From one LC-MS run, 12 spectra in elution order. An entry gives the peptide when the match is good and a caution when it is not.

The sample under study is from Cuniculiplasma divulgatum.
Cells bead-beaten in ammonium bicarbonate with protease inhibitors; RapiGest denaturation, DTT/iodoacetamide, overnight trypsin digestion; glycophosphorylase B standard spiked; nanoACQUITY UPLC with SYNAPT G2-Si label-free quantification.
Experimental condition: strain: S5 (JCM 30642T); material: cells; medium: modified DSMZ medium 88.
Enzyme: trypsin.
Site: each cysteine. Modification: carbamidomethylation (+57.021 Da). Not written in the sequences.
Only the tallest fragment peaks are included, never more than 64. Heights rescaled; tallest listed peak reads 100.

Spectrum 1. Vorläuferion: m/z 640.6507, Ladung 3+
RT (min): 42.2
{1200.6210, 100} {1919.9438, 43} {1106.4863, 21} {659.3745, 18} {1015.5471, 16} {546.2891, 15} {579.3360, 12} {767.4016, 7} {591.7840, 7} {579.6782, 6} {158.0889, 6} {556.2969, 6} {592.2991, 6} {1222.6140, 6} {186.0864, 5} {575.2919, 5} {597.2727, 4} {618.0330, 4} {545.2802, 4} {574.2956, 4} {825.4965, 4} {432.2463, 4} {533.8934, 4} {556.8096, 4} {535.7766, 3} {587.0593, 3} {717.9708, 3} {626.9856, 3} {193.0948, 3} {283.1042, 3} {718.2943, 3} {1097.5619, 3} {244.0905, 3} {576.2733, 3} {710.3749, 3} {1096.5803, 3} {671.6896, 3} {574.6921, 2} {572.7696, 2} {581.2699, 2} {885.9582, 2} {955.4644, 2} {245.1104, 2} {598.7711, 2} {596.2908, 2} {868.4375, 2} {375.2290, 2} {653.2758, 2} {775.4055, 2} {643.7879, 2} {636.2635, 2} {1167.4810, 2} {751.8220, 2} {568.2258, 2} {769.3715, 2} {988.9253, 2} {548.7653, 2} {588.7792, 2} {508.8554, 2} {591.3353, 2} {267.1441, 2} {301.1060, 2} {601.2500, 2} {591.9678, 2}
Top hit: VSVEHTSTNPTGPIHMGR
Assignment confidence: 60%
Lower-ranked matches: something unlisted, probability 40%
Fragment matches: 1919.9438: parent, 767.4016: y7, 597.2727: b12-NH3 2+, 710.3749: y6, 955.4644: b9, 596.2908: y5-NH3, 868.4375: y8

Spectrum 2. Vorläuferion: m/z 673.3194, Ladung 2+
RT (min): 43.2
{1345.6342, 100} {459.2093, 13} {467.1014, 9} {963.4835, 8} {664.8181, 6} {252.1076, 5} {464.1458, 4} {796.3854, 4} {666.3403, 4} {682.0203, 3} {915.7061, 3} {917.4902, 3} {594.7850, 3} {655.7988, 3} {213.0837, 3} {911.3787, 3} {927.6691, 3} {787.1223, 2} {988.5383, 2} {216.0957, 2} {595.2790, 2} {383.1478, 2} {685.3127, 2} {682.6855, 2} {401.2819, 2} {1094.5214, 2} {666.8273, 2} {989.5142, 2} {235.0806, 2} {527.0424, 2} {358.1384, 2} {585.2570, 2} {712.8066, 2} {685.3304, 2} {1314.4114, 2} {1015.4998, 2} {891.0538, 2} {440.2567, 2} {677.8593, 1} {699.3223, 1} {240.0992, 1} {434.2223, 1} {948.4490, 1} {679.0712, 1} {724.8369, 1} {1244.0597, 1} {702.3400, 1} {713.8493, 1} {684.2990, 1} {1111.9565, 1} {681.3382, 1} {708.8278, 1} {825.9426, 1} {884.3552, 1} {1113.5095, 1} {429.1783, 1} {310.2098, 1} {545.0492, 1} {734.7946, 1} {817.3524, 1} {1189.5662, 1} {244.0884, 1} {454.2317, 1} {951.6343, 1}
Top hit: NHMPDQSFIEK
Assignment confidence: 60%
Lower-ranked matches: something unlisted, probability 40%
Fragment matches: 963.4835: y8, 252.1076: b2, 383.1478: b3, 1094.5214: y9, 235.0806: b2-NH3

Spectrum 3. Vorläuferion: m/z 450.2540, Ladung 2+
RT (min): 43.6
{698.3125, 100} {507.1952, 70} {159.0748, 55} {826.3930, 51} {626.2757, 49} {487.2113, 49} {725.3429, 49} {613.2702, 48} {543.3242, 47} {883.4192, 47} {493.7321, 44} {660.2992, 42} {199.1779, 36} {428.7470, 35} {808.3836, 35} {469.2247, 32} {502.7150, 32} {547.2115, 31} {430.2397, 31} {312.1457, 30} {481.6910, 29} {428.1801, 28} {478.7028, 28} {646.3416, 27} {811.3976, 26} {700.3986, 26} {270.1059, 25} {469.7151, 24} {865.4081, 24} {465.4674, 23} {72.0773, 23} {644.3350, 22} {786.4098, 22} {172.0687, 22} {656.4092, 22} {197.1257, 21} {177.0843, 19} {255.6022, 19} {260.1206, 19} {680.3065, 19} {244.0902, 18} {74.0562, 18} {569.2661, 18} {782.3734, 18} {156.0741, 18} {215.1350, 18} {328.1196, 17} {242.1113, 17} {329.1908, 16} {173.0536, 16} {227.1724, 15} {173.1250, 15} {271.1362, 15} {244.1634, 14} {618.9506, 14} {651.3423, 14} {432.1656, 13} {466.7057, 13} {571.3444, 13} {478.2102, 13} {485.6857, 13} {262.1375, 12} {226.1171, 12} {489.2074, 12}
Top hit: DGALLTPGR
Assignment confidence: 90%
Precursor mass error: +6.9 ppm | Bond coverage: 5 of 8 | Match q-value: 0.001
Fragment matches: 543.3242: y5, 430.2397: y4, 656.4092: y6, 244.0902: b3, 329.1908: y3, 173.0536: b2

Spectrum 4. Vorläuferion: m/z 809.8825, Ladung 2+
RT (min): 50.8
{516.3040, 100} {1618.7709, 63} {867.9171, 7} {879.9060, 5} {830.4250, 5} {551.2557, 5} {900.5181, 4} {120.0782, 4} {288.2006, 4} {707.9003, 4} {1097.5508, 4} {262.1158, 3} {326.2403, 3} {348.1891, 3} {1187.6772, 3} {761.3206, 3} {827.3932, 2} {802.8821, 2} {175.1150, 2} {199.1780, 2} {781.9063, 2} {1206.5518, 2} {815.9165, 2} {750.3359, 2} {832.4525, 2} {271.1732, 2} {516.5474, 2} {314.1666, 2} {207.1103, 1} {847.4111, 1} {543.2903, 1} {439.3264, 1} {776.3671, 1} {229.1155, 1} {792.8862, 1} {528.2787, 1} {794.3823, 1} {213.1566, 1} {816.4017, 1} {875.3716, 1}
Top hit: LAEVDEDVCGELAAK
Assignment confidence: 60%
Lower-ranked matches: something unlisted, probability 40%
Fragment matches: 1618.7709: parent, 1206.5518: y11, 314.1666: b3

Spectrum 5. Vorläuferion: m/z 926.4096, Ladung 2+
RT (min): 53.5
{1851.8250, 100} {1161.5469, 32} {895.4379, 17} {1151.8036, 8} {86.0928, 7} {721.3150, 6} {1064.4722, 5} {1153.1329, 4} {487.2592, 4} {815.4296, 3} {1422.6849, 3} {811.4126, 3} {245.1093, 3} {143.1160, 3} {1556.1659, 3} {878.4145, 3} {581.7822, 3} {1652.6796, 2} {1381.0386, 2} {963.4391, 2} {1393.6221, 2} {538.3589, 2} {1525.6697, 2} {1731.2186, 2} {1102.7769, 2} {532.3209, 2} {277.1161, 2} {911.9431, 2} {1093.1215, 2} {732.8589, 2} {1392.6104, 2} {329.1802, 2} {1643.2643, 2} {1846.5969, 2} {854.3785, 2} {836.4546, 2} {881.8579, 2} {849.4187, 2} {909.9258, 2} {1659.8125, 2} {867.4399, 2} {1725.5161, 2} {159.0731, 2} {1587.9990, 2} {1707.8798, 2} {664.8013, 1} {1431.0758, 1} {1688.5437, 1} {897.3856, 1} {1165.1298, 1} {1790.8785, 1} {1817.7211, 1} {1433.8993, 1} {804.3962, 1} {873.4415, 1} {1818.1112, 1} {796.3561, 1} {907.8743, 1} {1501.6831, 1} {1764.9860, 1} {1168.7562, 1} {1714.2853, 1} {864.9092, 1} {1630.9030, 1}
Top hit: SIQMNDVDFDEAPAGSR
Assignment confidence: 90%
Precursor mass error: -3.2 ppm | Bond coverage: 4 of 16 | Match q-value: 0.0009
Fragment matches: 1851.8250: parent, 1064.4722: y10, 487.2592: y5, 1393.6221: y13 M+1, 1392.6104: y13, 329.1802: b3

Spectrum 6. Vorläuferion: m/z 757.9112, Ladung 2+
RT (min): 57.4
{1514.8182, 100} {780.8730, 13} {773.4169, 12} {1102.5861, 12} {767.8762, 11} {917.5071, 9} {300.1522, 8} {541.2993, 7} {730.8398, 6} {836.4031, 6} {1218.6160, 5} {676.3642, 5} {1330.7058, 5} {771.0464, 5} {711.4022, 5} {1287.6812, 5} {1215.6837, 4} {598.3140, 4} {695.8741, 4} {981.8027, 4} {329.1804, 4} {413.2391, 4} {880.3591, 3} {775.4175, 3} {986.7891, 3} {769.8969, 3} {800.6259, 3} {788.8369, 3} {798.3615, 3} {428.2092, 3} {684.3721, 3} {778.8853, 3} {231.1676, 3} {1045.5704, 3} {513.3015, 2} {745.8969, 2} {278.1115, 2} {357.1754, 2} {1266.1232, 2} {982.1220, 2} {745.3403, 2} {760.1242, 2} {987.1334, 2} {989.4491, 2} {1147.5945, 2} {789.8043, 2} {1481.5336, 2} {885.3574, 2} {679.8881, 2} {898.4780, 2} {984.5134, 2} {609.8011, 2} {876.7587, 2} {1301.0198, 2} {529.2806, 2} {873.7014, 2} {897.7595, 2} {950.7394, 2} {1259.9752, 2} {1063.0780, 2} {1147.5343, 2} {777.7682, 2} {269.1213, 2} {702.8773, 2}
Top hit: DAILGQIGAGTTEIR
Assignment confidence: 90%
Precursor mass error: -1.4 ppm | Bond coverage: 6 of 14 | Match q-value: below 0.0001
Fragment matches: 1514.8182: parent, 1102.5861: y11, 917.5071: y9, 300.1522: b3, 676.3642: y6, 711.4022: b7, 1215.6837: y12, 598.3140: b6, 413.2391: b4, 1045.5704: y10

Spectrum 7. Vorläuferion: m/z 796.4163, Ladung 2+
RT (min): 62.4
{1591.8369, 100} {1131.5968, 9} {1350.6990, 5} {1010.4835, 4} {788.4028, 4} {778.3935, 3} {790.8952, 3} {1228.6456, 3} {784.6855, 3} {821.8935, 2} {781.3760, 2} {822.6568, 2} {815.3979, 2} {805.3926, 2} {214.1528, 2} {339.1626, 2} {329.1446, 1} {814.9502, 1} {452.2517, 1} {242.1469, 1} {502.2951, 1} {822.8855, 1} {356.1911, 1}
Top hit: QINLLTQGIEDYGK
Assignment confidence: 90%
Precursor mass error: -4.6 ppm | Bond coverage: 4 of 13 | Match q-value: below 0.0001
Fragment matches: 1591.8369: parent, 1350.6990: y12, 1010.4835: y9, 781.3760: y7, 214.1528: a2, 339.1626: b3-NH3, 452.2517: b4-NH3, 242.1469: b2, 356.1911: b3

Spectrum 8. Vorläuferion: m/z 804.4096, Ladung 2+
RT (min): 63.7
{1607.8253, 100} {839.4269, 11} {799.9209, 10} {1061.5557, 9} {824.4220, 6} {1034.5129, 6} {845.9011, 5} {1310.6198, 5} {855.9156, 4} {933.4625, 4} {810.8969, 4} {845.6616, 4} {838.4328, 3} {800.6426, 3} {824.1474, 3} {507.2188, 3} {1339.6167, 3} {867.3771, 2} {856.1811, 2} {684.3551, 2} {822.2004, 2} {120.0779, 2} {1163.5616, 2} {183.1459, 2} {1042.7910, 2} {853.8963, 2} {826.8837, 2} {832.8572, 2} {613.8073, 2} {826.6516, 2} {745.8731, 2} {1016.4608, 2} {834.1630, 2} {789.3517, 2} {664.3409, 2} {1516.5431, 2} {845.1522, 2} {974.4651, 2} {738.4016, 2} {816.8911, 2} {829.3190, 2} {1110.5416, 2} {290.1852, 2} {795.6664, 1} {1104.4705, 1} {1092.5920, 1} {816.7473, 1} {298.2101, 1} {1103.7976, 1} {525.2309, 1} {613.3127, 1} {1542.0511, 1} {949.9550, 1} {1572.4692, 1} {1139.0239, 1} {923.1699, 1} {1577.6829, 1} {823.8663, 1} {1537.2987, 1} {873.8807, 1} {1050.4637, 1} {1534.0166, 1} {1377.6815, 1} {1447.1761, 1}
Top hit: IALFETSGSDEGILR
Assignment confidence: 90%
Precursor mass error: -9.7 ppm | Bond coverage: 4 of 14 | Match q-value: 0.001
Fragment matches: 1607.8253: parent, 1034.5129: y10, 1310.6198: y12, 933.4625: y9, 684.3551: y6-H2O, 120.0779: imm(F), 1163.5616: y11, 298.2101: b3

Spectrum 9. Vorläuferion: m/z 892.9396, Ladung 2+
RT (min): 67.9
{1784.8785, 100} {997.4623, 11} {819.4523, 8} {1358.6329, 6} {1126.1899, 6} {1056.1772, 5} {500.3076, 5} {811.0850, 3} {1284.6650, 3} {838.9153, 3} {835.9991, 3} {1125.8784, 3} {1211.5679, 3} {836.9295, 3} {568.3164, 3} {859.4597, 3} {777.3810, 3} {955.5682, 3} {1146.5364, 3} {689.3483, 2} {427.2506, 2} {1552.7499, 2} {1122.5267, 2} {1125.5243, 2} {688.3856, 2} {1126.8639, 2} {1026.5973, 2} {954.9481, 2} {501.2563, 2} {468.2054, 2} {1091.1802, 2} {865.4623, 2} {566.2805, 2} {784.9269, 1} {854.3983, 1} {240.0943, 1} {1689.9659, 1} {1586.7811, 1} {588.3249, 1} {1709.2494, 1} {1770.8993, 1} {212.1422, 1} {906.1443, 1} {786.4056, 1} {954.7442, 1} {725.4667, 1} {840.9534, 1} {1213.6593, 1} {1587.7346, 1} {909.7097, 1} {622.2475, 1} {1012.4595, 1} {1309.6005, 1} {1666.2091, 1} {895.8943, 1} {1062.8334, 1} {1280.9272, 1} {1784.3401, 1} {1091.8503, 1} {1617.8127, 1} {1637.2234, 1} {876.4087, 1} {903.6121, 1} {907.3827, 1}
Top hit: VVDLFDVGYTDESGLR
Assignment confidence: 90%
Precursor mass error: +1.0 ppm | Bond coverage: 5 of 15 | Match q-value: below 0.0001
Fragment matches: 1784.8785: parent, 997.4623: y9, 1358.6329: y12, 1211.5679: y11, 777.3810: y7, 689.3483: b6, 427.2506: b4

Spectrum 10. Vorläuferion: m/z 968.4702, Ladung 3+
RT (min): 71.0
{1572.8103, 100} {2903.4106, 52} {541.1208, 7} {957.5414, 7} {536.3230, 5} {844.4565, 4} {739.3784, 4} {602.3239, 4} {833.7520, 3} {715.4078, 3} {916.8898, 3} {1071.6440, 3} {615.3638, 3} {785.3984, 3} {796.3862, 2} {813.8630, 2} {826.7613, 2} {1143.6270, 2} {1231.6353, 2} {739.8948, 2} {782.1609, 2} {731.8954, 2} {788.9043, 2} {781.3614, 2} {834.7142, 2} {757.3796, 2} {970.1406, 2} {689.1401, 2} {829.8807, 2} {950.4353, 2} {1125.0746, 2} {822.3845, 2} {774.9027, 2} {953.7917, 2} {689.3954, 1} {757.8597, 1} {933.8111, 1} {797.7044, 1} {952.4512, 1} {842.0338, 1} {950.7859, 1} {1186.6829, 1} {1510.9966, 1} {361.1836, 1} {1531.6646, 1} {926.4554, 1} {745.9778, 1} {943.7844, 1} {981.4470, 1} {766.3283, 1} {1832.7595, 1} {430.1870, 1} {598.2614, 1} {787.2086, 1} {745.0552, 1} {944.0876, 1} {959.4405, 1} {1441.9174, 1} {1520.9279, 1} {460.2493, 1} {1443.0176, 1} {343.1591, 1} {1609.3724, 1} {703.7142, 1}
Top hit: VIYNDHESELSDEWDPEIYPIIVK
Assignment confidence: 60%
Lower-ranked matches: something unlisted, probability 40%
Fragment matches: 2903.4106: parent, 536.3230: y9 2+, 916.8898: b15 2+, 1071.6440: y9, 1186.6829: y10, 1531.6646: b13, 766.3283: b13 2+, 1832.7595: b15

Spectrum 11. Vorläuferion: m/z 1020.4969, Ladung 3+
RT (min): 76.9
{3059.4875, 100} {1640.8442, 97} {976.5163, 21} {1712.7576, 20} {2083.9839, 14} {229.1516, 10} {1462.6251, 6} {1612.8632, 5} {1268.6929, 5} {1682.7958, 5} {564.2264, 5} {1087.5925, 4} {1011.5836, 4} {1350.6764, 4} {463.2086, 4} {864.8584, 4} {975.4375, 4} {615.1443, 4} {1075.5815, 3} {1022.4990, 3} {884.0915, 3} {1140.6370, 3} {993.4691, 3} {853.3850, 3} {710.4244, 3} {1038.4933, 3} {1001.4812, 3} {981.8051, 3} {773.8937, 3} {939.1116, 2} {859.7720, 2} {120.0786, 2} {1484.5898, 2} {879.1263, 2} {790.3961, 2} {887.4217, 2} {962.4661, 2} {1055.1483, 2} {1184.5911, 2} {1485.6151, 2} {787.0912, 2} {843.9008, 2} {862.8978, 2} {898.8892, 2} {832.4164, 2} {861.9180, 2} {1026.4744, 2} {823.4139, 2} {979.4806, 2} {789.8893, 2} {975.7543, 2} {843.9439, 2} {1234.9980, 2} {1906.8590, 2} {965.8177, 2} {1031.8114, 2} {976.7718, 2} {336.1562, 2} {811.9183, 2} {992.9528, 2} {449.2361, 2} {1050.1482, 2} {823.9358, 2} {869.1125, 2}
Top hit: ASLLHEGNDFTFITYGSMVPTVMNTVSK
Assignment confidence: 60%
Lower-ranked matches: something unlisted, probability 40%
Fragment matches: 3059.4875: parent, 976.5163: y9, 2083.9839: b19, 1350.6764: y13, 1075.5815: y10, 120.0786: imm(F), 992.9528: b18 2+

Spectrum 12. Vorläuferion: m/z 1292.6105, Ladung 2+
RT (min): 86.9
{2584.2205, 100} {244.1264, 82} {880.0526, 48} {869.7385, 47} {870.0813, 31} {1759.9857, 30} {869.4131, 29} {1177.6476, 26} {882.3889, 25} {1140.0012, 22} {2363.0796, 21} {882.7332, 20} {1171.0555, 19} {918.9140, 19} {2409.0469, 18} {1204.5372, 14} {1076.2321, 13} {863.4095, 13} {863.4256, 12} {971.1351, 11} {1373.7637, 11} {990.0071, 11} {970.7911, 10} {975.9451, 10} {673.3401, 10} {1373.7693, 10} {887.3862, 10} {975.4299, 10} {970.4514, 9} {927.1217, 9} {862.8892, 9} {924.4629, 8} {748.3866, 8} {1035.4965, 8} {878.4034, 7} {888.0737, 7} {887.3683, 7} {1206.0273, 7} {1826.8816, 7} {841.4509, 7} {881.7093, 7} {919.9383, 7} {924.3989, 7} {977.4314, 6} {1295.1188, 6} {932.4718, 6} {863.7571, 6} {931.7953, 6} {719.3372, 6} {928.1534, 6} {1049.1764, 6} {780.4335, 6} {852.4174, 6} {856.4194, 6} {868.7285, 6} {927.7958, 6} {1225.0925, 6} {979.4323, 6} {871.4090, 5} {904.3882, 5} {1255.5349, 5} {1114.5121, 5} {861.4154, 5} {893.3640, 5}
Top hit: LTESEISEMESLSSEALIDYLPQ
Assignment confidence: 60%
Lower-ranked matches: something unlisted, probability 40%
Fragment matches: 2584.2205: parent, 244.1264: y2, 673.3401: b6, 748.3866: y6, 871.4090: b8-H2O